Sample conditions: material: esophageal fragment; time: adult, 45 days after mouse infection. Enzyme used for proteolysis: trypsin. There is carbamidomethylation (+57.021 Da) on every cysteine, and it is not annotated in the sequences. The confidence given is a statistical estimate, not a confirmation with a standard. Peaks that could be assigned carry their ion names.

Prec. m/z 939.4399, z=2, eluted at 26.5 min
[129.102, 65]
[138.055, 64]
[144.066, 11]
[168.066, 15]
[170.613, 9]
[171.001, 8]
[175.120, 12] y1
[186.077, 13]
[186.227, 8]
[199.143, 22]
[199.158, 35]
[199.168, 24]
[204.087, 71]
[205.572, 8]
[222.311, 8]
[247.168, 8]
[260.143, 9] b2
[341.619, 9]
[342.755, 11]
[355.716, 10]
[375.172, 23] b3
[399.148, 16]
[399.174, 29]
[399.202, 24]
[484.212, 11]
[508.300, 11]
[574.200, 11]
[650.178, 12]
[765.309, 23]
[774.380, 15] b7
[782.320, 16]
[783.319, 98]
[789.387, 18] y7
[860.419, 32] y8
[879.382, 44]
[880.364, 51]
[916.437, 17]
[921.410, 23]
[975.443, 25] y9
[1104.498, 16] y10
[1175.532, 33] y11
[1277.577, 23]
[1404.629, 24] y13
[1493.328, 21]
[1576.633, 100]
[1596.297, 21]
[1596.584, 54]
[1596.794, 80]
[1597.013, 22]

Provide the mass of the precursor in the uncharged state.
It is 1876.865 Da, since (m/z − 1.00728) × 2 gives that value.

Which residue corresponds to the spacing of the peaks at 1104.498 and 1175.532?
The distance between the peaks is 71.034, which fits the residue mass of alanine (A), 71.037.

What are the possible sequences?
MKDVQTAEDAQTAANER
Reliability: 98%